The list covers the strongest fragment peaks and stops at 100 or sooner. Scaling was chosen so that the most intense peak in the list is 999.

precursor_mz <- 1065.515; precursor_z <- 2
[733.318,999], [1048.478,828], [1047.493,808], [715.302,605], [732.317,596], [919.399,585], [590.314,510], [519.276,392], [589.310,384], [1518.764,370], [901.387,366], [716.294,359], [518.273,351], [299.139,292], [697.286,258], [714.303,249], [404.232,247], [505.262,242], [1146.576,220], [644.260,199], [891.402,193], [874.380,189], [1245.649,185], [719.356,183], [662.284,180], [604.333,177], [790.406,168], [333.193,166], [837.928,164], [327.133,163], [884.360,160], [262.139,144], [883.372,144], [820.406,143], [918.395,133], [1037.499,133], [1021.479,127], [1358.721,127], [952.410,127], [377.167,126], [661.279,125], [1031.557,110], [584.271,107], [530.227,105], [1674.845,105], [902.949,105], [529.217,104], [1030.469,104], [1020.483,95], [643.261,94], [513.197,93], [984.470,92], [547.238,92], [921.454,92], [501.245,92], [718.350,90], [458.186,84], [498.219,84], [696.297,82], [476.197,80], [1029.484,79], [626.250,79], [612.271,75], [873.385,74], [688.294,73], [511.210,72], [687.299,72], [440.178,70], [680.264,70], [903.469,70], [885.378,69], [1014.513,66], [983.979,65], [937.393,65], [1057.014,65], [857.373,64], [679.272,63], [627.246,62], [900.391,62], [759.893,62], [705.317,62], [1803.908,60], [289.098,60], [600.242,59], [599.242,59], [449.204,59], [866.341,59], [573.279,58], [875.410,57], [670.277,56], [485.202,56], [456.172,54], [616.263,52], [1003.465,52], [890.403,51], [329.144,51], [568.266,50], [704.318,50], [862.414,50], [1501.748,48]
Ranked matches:
* YYEGVC[+57.0215]LVDQLWVKDDK - 0.99
Explained intensity: 21% | Cleavages seen: 14 of 16 | Protein match: Elongation factor Ts (tsf, Q1D1I0) | Protein positions: 151-167 | Protein's organism: Myxococcus xanthus | Measured neutral mass: 2129.015 Da
Interpreted peaks: y12 1518.764, a2 299.139, y4 505.262, y9 1146.576, y10 1245.649, y5 604.333, y6 790.406, y14++ 837.928, b2 327.133, y2 262.139, y11 1358.721, y3 377.167, y8 1031.557, a5 584.271, y14 1674.845, b4 513.197, b5 612.271, b7 885.378, y8-NH3 1014.513, y16++ 983.979, precursor-NH3++ 1057.014, y12++ 759.893, y15 1803.908, a4 485.202, b3 456.172, y12-NH3 1501.748

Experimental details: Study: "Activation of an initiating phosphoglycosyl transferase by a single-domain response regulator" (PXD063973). The sample originates from Myxococcus xanthus DK 1622. Recorded for this sample: strain: DK1622 background; material: cells. Protease used: trypsin. The mass spectrometer used was Orbitrap Exploris 480, with HCD as the fragmentation method.